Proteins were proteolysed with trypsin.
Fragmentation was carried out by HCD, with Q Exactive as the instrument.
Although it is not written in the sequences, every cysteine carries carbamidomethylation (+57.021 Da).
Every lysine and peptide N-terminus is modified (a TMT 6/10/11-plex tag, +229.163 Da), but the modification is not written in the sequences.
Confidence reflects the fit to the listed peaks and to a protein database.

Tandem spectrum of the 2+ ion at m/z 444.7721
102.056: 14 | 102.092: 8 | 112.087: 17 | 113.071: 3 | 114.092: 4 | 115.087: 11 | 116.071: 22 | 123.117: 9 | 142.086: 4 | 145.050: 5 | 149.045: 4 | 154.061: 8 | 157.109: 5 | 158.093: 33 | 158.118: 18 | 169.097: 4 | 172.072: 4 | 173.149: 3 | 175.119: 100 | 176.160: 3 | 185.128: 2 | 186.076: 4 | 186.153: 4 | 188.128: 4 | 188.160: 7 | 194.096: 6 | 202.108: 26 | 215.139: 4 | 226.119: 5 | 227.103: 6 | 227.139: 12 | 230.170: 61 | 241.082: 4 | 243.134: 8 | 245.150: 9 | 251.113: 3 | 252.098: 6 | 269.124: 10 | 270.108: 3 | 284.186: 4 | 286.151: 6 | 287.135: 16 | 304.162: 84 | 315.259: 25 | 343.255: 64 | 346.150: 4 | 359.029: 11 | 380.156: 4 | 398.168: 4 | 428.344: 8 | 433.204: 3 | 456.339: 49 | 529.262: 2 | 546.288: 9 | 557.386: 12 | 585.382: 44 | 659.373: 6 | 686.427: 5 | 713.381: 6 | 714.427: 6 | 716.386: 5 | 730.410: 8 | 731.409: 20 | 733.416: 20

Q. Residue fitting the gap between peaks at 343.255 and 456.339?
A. Subtraction gives 113.084, which matches the residue mass of leucine or isoleucine (L/I) (113.084).

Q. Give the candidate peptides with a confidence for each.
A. IIGNSVG (0.90)

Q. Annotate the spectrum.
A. 433.20 -> y5; 546.29 -> y6; 343.26 -> b1; 456.34 -> b2; 529.26 -> y6-NH3; 315.26 -> a1; 428.34 -> a2; 230.17 -> intact tag

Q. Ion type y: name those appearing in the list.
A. y5 and y6.

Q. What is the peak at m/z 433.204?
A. What appears at m/z 433.204 is y5, namely the last 5 residues (GNSVG), charge 1+.

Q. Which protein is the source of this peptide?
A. Sodium channel protein type 10 subunit alpha (Scn10a, Q6QIY3), residues 778 to 784; number of other genes with the same peptide: 8.